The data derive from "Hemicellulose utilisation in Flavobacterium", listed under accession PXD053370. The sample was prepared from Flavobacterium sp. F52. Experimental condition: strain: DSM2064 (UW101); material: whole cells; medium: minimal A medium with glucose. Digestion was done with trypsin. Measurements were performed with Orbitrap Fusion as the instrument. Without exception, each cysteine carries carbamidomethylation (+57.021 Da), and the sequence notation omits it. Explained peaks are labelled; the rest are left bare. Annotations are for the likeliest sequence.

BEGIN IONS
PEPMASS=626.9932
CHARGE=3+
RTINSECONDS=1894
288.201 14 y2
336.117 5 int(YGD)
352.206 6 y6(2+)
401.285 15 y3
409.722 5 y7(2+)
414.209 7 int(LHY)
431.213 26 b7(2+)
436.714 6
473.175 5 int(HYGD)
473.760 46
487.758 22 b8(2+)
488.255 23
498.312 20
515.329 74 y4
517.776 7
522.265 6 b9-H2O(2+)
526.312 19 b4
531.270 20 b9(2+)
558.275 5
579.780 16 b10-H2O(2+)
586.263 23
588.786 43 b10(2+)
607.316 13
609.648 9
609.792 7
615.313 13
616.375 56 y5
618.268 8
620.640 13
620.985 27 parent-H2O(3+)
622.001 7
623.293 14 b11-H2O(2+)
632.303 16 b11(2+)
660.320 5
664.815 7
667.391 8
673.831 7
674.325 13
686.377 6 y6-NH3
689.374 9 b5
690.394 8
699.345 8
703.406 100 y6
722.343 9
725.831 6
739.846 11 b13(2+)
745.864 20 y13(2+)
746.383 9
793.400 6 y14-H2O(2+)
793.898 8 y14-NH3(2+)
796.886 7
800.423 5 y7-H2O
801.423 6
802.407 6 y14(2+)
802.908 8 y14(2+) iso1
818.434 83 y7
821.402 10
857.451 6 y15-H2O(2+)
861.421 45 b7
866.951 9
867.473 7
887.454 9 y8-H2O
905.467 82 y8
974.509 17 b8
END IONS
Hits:
1) FKLHYGDLSDSTNLIR 99%
Calculated monoisotopic mass: 1877.9636 Da | Precursor error: -3.1 ppm | Explained intensity: 72% | Precursor neutral mass: 1877.958 Da | Order taken from the database: F1-K2, G6-D7, I15-R16